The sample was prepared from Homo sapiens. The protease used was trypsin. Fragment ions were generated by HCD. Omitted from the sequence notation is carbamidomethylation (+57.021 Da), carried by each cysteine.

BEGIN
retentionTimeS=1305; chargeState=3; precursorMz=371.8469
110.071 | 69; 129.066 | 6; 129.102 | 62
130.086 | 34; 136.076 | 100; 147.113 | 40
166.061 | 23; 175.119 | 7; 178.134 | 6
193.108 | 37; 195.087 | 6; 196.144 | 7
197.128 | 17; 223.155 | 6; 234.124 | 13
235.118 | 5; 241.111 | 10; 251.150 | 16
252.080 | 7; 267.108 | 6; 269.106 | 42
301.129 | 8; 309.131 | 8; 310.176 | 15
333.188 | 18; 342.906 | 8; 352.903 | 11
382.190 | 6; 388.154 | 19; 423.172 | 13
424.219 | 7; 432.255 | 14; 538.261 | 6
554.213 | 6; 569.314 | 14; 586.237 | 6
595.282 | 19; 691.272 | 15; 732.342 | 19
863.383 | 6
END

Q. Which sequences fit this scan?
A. IHMHGNNYK, probability 0.99

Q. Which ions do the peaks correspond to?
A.
| m/z | ion |
|---|---|
| 136.08 | immonium Y |
| 110.07 | immonium H |
| 129.10 | y1-H2O |
| 269.11 | int(HM) |
| 147.11 | y1 |
| 130.09 | y1-NH3 |
| 595.28 | y5 |
| 732.34 | y6 |
| 251.15 | b2 |
| 310.18 | y2 |
| 423.17 | int(HGNN) |
| 241.11 | int(HM-CO) |
| 309.13 | int(HGN) |
| 424.22 | y3 |
| 223.16 | a2 |
| 863.38 | y7 |
| 382.19 | b3 |
| 195.09 | int(HG) |
| 538.26 | y4 |

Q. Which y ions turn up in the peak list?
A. y1, y2, y3, y4, y5, y6 and y7.

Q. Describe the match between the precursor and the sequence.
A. Calculated m/z: 371.8468; error: +0.3 ppm.